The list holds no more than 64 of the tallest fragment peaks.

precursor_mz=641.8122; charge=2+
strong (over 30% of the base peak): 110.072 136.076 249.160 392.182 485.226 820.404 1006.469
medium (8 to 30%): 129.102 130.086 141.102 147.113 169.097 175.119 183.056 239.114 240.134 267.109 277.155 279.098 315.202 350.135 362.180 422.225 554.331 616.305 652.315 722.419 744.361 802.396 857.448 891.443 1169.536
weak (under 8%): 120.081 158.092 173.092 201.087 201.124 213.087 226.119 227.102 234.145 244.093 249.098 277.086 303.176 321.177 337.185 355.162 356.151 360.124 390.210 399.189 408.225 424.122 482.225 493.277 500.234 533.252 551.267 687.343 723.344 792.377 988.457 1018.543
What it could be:
- IYDAPATETSSK (99%)
PTMs: none; Calculated monoisotopic mass: 1281.6089 Da; Error: +0.8 ppm; Intensity explained: 66%; Cleavages seen: 11 of 11; Precursor neutral mass: 1281.610 Da
Fragment ions: imm. Y at 136.076, y_8 at 820.404, a_2 at 249.160, b_3 at 392.182, y_10 at 1006.469, y_1-H2O at 129.102, y_9 at 891.443, b_2 at 277.155, y_1 at 147.113, y_4 at 422.225, y_6 at 652.315, int(AP) at 169.097, int(YD) at 279.098, y_1-NH3 at 130.086, int(AP-CO) at 141.102, int(APA) at 240.134, y_11 at 1169.536, int(YDA) at 350.135, y_8-H2O at 802.396, y_7(2+) at 362.180, y_3 at 321.177, y_5 at 551.267, y_2 at 234.145, int(PATET) at 500.234, y_10-H2O at 988.457, int(PATE) at 399.189, y_5-H2O at 533.252, int(AT) at 173.092, int(DAPA) at 355.162

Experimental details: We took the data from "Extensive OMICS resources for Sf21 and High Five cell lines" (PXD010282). Species in the dataset: Spodoptera frugiperda and Trichoplusia ni. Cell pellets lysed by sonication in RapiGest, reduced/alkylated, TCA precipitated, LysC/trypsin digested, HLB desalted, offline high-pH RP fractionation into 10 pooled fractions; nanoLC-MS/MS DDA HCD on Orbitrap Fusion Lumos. Recorded for this sample: strain: Sf21; material: cells; extract: tryptic peptides, high pH reversed-phase prefractionated; method: MaxQuant Andromeda peak list, HCD FTMS. The protease here was trypsin. Multiply charged fragments may be listed at their singly charged m/z, since the data were charge-deconvoluted.